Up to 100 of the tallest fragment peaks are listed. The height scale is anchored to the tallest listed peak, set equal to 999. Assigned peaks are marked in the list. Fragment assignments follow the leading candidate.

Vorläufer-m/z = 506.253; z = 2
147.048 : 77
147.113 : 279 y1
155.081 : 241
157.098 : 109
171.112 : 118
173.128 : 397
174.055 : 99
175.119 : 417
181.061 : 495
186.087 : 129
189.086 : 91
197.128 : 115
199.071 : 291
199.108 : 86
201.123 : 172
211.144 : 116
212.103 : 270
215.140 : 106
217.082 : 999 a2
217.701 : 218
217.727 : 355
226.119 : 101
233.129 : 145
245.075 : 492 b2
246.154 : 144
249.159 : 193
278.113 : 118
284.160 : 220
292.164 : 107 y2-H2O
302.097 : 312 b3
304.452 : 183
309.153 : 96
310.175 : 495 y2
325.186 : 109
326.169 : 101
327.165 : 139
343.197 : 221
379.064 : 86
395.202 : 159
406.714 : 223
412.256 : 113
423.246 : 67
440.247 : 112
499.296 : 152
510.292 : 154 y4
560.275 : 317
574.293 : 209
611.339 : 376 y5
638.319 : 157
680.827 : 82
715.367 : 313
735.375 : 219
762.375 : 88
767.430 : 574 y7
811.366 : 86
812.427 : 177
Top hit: DEGVTSLYK, 0.99
Monoisotopic mass: 1010.4920 Da | Matched intensity: 32% | Species: Homo sapiens | Neutral mass: 1010.491 Da

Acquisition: Taxonomy: Homo sapiens. Sample conditions: material: cells; extract: streptavidin pull-down of biotinylated proteins. enzyme=trypsin. Instrument used: Q Exactive HF. Fragment m/z values are singly charged equivalents where a charge could be assigned, and as recorded otherwise.